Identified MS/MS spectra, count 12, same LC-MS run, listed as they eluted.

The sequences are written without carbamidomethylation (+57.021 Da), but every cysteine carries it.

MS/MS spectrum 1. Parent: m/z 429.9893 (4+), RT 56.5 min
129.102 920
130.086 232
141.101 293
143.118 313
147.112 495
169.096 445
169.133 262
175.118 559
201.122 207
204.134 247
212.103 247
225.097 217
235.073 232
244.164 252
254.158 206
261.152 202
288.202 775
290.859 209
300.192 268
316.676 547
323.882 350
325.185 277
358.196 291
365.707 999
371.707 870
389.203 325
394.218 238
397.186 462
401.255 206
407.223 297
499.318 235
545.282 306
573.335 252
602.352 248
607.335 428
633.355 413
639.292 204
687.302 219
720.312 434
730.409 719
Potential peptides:
1) RPKPPKPPVNSEENK: 0.90
Formula: C75H125N23O23; Calculated mass: 1715.9319 Da; Precursor mass error: -2.2 ppm; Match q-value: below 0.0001
Peak labels:
- y1-H2O+, 129.102
- y1-NH3+, 130.086
- y1+, 147.112
- b2+, 254.158
- y2+, 261.152
- b8+++, 300.192
- b7++, 401.255
- b9++, 499.318
- y6+, 720.312

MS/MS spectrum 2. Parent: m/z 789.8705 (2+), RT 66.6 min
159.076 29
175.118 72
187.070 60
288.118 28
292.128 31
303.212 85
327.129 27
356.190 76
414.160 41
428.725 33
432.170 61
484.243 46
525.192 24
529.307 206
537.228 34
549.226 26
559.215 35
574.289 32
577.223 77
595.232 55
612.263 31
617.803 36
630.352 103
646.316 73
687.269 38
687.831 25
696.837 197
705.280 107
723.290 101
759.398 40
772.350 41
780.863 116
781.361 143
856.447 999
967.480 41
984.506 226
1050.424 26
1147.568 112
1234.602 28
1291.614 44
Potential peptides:
1) GETGSYQPETPEKR: 0.99
Formula: C66H103N19O26; Calculated mass: 1577.7322 Da; Precursor mass error: -3.6 ppm; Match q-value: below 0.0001
Peak labels:
- a2+, 159.076
- y1+, 175.118
- b2+, 187.070
- b3+, 288.118
- int YQ, 292.128
- y2+, 303.212
- b4-H2O+, 327.129
- b5-H2O+, 414.160
- y7++, 428.725
- b5+, 432.170
- y8-NH3++, 484.243
- y4+, 529.307
- y9++, 574.289
- b6-H2O+, 577.223
- b6+, 595.232
- y10++, 617.803
- y5+, 630.352
- y11++, 646.316
- y12-H2O++, 687.831
- y12++, 696.837
- b7-H2O+, 705.280
- b7+, 723.290
- y6+, 759.398
- precursor-H2O++, 780.863
- precursor-NH3++, 781.361
- y7+, 856.447
- y8-NH3+, 967.480
- y8+, 984.506
- b10+, 1050.424
- y9+, 1147.568
- y10+, 1234.602
- y11+, 1291.614

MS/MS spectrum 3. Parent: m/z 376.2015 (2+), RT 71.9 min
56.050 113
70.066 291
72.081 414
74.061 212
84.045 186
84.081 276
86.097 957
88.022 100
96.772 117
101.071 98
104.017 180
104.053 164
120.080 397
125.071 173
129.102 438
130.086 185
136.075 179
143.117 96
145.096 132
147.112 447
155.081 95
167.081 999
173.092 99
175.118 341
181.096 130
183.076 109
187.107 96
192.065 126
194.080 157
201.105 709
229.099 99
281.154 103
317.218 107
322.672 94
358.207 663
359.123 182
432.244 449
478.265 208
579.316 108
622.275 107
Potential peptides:
1) ATTPFSK: 0.95
Formula: C34H54N8O11; Calculated mass: 750.3912 Da; Precursor mass error: -3.7 ppm; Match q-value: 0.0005
Peak labels:
- imm. P, 70.066
- imm. T, 74.061
- imm. K-NH3, 84.081
- imm. F, 120.080
- y1-H2O+, 129.102
- y1-NH3+, 130.086
- a2+, 145.096
- y1+, 147.112
- b2-H2O+, 155.081
- b2+, 173.092
- y5-H2O++, 281.154
- y4+, 478.265
- y5+, 579.316

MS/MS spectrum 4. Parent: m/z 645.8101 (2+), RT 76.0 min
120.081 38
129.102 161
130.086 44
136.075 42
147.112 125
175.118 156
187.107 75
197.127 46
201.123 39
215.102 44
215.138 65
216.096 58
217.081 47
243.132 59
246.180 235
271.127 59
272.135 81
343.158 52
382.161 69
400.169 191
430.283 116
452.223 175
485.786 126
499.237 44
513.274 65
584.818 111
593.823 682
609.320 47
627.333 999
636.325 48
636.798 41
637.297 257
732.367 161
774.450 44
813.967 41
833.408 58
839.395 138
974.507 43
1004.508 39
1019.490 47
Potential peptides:
1) RDQLPNDNYR: 0.90
Formula: C53H83N19O19; Calculated mass: 1289.6113 Da; Precursor mass error: -4.3 ppm; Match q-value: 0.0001
Peak labels:
- imm. Y, 136.075
- y1+, 175.118
- b2+, 272.135
- y3+, 452.223
- b4+, 513.274
- precursor-H2O++, 636.798
- precursor-NH3++, 637.297
- b7+, 839.395
- y8+, 1019.490

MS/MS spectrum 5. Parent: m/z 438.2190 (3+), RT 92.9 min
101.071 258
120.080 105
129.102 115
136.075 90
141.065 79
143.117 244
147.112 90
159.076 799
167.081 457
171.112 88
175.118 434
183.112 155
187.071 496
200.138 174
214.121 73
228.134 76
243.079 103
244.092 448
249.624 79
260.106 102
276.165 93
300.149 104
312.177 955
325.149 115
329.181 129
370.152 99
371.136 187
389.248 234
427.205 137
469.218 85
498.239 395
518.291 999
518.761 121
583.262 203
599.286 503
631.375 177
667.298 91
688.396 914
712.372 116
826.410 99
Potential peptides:
1) QMQVNLTADHR: 0.99
Formula: C53H89N19O18S; Calculated mass: 1311.6354 Da; Precursor mass error: -0.2 ppm; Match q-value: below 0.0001
Peak labels:
- a1+, 101.071
- y1+, 175.118
- b2-NH3+, 243.079
- y4++, 249.624
- b2+, 260.106
- y5++, 300.149
- y2+, 312.177
- int NLT, 329.181
- b3-H2O+, 370.152
- b3-NH3+, 371.136
- y3+, 427.205
- b4-H2O+, 469.218
- y4+, 498.239
- y9-NH3++, 518.761
- b5-H2O+, 583.262
- y5+, 599.286
- y6+, 712.372
- y7+, 826.410

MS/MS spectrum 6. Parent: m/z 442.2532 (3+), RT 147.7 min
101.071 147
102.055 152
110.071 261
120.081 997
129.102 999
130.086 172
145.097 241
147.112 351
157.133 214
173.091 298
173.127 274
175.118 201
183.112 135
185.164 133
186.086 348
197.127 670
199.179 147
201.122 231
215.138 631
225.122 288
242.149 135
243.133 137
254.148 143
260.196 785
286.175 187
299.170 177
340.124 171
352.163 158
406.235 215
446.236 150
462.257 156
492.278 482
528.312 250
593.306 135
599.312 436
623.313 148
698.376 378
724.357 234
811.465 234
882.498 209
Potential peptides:
1) ELVTALVHSDLK: 0.99
Formula: C59H101N15O19; Calculated mass: 1323.7398 Da; Precursor mass error: -1.5 ppm; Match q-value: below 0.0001
Peak labels:
- a1+, 102.055
- imm. H, 110.071
- y1-H2O+, 129.102
- y1-NH3+, 130.086
- int TA-CO, 145.097
- y1+, 147.112
- int TA, 173.091
- int VT-CO, 173.127
- int VT-H2O, 183.112
- int VT, 201.122
- a2+, 215.138
- b2-H2O+, 225.122
- b2+, 243.133
- y2+, 260.196
- int TAL, 286.175
- int HSD, 340.124
- y7++, 406.235
- y4+, 462.257
- y9++, 492.278
- y5+, 599.312
- y6+, 698.376
- y7+, 811.465
- y8+, 882.498

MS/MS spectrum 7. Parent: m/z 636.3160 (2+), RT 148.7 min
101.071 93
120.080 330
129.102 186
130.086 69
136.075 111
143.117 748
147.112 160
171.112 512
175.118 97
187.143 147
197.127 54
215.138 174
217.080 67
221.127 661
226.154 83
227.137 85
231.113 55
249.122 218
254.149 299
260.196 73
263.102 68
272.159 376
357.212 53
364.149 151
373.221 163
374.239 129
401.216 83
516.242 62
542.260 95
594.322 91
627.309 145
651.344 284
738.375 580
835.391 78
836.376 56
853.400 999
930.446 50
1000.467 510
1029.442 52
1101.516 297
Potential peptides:
1) GLTFDSGGYNLK: 0.99
Formula: C57H86N14O19; Calculated mass: 1270.6194 Da; Precursor mass error: -1.5 ppm; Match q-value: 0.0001
Peak labels:
- imm. F, 120.080
- y1-H2O+, 129.102
- y1-NH3+, 130.086
- imm. Y, 136.075
- a2+, 143.117
- y1+, 147.112
- b2+, 171.112
- int LT-CO, 187.143
- int LT-H2O, 197.127
- int LT, 215.138
- int TF-CO, 221.127
- int TF-H2O, 231.113
- int TF, 249.122
- b3-H2O+, 254.149
- y2+, 260.196
- int FD, 263.102
- b3+, 272.159
- y3-NH3+, 357.212
- int TFD, 364.149
- y3+, 374.239
- b4-H2O+, 401.216
- b5-H2O+, 516.242
- y10-H2O++, 542.260
- y5+, 594.322
- precursor-H2O++, 627.309
- y6+, 651.344
- y7+, 738.375
- y8-H2O+, 835.391
- y8-NH3+, 836.376
- y8+, 853.400
- y9+, 1000.467
- y10+, 1101.516

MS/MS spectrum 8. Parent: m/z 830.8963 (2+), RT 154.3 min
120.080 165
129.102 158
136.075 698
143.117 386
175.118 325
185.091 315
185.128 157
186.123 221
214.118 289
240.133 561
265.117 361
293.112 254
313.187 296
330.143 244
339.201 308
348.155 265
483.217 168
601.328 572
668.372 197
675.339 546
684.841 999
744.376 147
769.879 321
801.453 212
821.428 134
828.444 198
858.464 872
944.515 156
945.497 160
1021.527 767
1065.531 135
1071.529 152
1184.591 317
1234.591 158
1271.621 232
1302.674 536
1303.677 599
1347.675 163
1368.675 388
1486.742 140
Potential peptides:
1) YEPSYYGSLPEVTR: 0.99
Formula: C76H109N17O25; Calculated mass: 1659.7781 Da; Precursor mass error: -0.0 ppm; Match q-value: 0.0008
Peak labels:
- imm. Y, 136.075
- y1+, 175.118
- int PS, 185.091
- a2+, 265.117
- b2+, 293.112
- int PSY-H2O, 330.143
- int PSY, 348.155
- y5+, 601.328
- y12++, 684.841
- y8+, 858.464
- y9+, 1021.527
- y10+, 1184.591
- y11+, 1271.621
- y12+, 1368.675

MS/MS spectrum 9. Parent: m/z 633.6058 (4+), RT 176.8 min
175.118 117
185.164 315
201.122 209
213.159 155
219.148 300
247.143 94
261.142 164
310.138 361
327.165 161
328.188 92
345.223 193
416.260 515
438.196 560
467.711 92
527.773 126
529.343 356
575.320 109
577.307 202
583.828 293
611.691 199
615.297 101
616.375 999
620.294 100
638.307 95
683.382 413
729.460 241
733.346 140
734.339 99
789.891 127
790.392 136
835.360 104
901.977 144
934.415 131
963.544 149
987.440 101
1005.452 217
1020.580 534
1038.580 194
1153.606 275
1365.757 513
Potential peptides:
1) LVDPVGQHAHVLVPPDQLSLAIGR: 0.90
Formula: C114H187N33O32; Calculated mass: 2530.4020 Da; Precursor mass error: -3.1 ppm; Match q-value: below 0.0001
Peak labels:
- y1+, 175.118
- a2+, 185.164
- int LS, 201.122
- b2+, 213.159
- int PPD, 310.138
- b3+, 328.188
- y3+, 345.223
- y4+, 416.260
- int PPDQ, 438.196
- b10++, 527.773
- y5+, 529.343
- y11-NH3++, 575.320
- b11++, 577.307
- y11++, 583.828
- y6+, 616.375
- b13++, 683.382
- y7+, 729.460
- b17++, 901.977
- b11+, 1153.606
- b13+, 1365.757

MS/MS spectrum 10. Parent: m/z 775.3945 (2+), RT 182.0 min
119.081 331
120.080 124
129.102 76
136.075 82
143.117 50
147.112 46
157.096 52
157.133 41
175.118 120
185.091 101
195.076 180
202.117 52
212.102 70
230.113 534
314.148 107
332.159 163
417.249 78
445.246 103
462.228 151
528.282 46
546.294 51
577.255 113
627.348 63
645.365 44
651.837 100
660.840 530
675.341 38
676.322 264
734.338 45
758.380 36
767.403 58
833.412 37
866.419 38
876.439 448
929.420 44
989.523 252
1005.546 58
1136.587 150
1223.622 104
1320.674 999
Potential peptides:
1) TQPSFLTVVDSAER: 0.99
Formula: C67H108N18O24; Calculated mass: 1548.7784 Da; Precursor mass error: -2.5 ppm; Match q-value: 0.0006
Peak labels:
- imm. F, 120.080
- int PS-CO, 157.096
- y1+, 175.118
- int PS, 185.091
- a2+, 202.117
- b2-H2O+, 212.102
- b2+, 230.113
- int PSF-H2O, 314.148
- int PSF, 332.159
- y4+, 462.228
- y5+, 577.255
- y12-H2O++, 651.837
- y12++, 660.840
- y6+, 676.322
- y8+, 876.439
- y9+, 989.523
- y10+, 1136.587
- y11+, 1223.622
- y12+, 1320.674

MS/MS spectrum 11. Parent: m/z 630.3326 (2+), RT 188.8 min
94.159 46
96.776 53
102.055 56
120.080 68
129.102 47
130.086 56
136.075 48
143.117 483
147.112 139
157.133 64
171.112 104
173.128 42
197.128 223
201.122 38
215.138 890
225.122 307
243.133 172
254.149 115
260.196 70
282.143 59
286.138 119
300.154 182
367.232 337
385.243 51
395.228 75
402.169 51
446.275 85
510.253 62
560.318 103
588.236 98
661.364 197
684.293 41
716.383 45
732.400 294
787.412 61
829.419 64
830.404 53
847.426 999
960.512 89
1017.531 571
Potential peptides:
1) EIGVEFHTLSK: 0.90
Formula: C57H90N14O18; Calculated mass: 1258.6558 Da; Precursor mass error: -4.0 ppm; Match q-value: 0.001
Peak labels:
- a1+, 102.055
- imm. F, 120.080
- y1-H2O+, 129.102
- y1-NH3+, 130.086
- int IG-CO, 143.117
- y1+, 147.112
- int IG, 171.112
- int LS-CO, 173.128
- int LS, 201.122
- a2+, 215.138
- b2-H2O+, 225.122
- b2+, 243.133
- b3-H2O+, 282.143
- int GVE, 286.138
- b3+, 300.154
- b5-H2O+, 510.253
- y6+, 732.400
- y8+, 960.512
- y9+, 1017.531

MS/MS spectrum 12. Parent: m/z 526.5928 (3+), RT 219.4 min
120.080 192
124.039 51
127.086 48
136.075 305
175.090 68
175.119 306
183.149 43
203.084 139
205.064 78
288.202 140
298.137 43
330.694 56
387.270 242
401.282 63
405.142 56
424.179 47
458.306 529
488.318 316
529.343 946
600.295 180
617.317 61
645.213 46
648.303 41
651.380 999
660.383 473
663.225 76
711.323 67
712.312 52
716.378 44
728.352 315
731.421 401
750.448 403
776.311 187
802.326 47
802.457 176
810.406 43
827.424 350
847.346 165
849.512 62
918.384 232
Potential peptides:
1) GM[+15.9949]EAEELAAMAAVLR: 0.99
Formula: C65H112N18O23S2; Calculated mass: 1576.7589 Da; Precursor mass error: -1.5 ppm; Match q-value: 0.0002
Peak labels:
- int AM-CO, 175.090
- y1+, 175.119
- int AM, 203.084
- b2+, 205.064
- y2+, 288.202
- y6++, 330.694
- y3+, 387.270
- b4+, 405.142
- y4+, 458.306
- y5+, 529.343
- b6-H2O+, 645.213
- y6+, 660.383
- b6+, 663.225
- b7-CH4SO+, 712.312
- y7+, 731.421
- b7+, 776.311
- y8+, 802.457
- b8+, 847.346
- b9+, 918.384
Likely also present: KNELDQVVYSLLR, 3+, precursor 526.29. Ions: y3+ 401.282, y4+ 488.318, b5+ 600.295, y5+ 651.380, b6+ 728.352, y6+ 750.448, b7+ 827.424, y7+ 849.512

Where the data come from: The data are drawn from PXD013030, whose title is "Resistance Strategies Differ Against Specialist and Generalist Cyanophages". Sample conditions: organism: Synechococcus; treatment: cyanophage infection. For digestion, trypsin was used. The instrument was Q Exactive, and the fragmentation method was HCD.